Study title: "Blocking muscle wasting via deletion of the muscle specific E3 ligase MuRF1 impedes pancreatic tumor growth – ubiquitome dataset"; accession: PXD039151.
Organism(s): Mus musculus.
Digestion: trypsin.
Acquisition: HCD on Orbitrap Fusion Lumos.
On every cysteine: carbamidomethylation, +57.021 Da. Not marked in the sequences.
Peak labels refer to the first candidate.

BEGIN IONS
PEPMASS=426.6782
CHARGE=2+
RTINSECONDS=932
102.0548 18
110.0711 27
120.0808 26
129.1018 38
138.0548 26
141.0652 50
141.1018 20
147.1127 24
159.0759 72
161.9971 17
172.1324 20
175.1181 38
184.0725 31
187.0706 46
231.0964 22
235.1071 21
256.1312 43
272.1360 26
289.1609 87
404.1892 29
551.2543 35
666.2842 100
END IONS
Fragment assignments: 175.1181: y1+ +R, 289.1609: y2+ +N, 404.1892: y3+ +D, 551.2543: y4+ +F, 666.2842: y5+ +D, 187.0706: b2+ +GE, 272.1360: y2-NH3+, 159.0759: a2+, 102.0548: E immonium, 120.0808: F immonium
Candidate: GEDFDNR - very strong
Mods: none
Chemical formula: C34H49N11O15
Theoretical neutral mass: 851.3410 Da
Cleavages seen: 5 of 6
Precursor neutral mass: 851.342 Da
Stretches of unproven order: G1-E2